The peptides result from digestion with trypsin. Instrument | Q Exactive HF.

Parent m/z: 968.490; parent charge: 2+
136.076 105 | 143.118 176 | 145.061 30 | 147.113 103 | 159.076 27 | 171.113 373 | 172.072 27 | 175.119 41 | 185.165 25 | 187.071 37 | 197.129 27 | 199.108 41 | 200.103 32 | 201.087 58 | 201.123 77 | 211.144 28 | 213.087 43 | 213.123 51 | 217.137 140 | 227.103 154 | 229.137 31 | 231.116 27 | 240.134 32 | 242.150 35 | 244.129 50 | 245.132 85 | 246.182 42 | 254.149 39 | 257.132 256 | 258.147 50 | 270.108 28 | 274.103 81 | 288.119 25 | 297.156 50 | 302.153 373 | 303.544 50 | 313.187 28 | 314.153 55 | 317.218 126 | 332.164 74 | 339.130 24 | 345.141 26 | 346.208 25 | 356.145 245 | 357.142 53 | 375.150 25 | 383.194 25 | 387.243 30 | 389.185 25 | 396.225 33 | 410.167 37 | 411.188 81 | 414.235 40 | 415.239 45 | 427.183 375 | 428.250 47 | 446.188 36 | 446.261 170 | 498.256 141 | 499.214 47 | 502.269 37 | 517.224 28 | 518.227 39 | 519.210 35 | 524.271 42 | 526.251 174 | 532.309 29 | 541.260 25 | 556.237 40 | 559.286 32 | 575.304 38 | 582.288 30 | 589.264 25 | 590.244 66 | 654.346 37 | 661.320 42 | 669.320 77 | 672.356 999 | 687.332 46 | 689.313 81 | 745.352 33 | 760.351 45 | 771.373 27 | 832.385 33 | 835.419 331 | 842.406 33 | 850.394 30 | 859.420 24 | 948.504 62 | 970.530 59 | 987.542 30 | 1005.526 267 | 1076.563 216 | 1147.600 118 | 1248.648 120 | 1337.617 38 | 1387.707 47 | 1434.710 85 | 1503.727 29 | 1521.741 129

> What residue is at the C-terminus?
Lysine [K].

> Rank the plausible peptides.
AVMLSGETAAGLYPEEAVK
Estimated confidence: almost certain

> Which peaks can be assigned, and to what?
y6 (672.356) | int. PEEA (427.183) | b3 (302.153) | b2 (171.113) | y7 (835.419) | y9 (1005.526) | int. PEE (356.145) | y10 (1076.563) | a2 (143.118) | int. PEEAV (526.251) | y4 (446.261) | int. PE (227.103) | int. ML-CO (217.137) | y15 (1521.741) | y3 (317.218) | y12 (1248.648) | y11 (1147.600) | imm. Y (136.076) | y1 (147.113) | int. ML (245.132) | y14 (1434.710) | int. SGE (274.103) | int. LS (201.123) | int. MLS (332.164) | y8 (948.504) | int. EA (201.087) | int. MLS-H2O (314.153) | int. TAA (244.129) | int. LSG (258.147) | y4-H2O (428.250) | b4 (415.239) | y2 (246.182) | int. PE-CO (199.108) | y5 (575.304) | b5 (502.269) | int. GE (187.071) | y6-H2O (654.346) | int. AGL (242.150) | int. YPEE (519.210) | b9-H2O (842.406) | int. LSG-H2O (240.134) | int. AAG (200.103) | b6 (559.286) | a4 (387.243) | int. SG (145.061) | y15-H2O (1503.727) | int. AAGL (313.187) | int. GET-H2O (270.108) | int. VM (231.116) | int. GE-CO (159.076) | b8-H2O (771.373) | int. MLSG (389.185) | int. GET (288.119) | int. SGET (375.150)

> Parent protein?
Pyruvate kinase (pyk, Q99TG5), residues 307 to 325.

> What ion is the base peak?
The peak at m/z 672.356 is assigned to y6, which represents the last 6 residues (PEEAVK), charge 1+.

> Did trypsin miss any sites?
Missed cleavages: none.